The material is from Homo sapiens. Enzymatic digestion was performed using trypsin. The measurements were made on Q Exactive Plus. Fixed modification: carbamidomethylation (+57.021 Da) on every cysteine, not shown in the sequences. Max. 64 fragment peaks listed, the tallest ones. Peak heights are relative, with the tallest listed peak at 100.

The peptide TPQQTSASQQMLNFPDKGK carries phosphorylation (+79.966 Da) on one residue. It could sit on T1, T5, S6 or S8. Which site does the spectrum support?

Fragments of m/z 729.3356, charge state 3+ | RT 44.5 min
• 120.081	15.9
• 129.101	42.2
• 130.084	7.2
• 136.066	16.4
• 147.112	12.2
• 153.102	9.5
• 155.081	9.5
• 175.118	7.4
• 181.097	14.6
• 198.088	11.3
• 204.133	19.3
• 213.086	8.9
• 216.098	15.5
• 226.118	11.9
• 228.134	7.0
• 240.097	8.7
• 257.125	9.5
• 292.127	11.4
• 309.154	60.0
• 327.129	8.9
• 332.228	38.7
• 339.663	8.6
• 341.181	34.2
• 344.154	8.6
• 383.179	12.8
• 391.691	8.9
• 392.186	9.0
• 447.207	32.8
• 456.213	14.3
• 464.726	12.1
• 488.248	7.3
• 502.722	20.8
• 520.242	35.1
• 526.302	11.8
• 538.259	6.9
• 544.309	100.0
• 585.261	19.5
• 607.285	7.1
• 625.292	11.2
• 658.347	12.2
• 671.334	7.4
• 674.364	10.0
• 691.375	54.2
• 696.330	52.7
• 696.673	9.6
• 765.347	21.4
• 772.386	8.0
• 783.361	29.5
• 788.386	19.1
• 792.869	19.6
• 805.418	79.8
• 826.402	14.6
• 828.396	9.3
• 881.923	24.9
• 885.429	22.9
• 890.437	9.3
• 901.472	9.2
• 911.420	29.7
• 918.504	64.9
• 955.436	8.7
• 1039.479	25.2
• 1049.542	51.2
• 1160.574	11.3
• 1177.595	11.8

A modification at T1 accounts for y15++ at 826.402 and y16++ at 890.437, whereas one at T5 does not. The assignment to T1 agrees with y15++ at 826.402 and y16++ at 890.437, while the assignment to S6 does not. y15++ at 826.402 and y16++ at 890.437: consistent with T1, not with S8. Localized to T1: T[Phospho]PQQTSASQQMLNFPDKGK.

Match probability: 0.99
Ions assigned: {"immonium F": 120.081, "y1-H2O": 129.101, "y1-NH3": 130.084, "y1": 147.112, "b2-H3PO4": 181.097, "internal SQ-H2O": 198.088, "y2": 204.133, "internal PD": 213.086, "internal SQ": 216.098, "internal PQ": 226.118, "internal LN": 228.134, "internal QQ": 257.125, "b3-H3PO4": 309.154, "y3": 332.228, "internal PDK": 341.181, "internal SQQ": 344.154, "internal FPDK": 488.248, "y5-H2O": 526.302, "b5-H3PO4": 538.259, "y5": 544.309, "b6-H3PO4": 625.292, "y6": 691.375, "b7-H3PO4": 696.330, "prec-H3PO4+++": 696.673, "b8-H3PO4": 783.361, "y7-NH3": 788.386, "y7": 805.418, "y15++": 826.402, "y16-NH3++": 881.923, "y16++": 890.437, "y8-NH3": 901.472, "b9-H3PO4": 911.420, "y8": 918.504, "b10-H3PO4": 1039.479, "y9": 1049.542, "y10-NH3": 1160.574, "y10": 1177.595}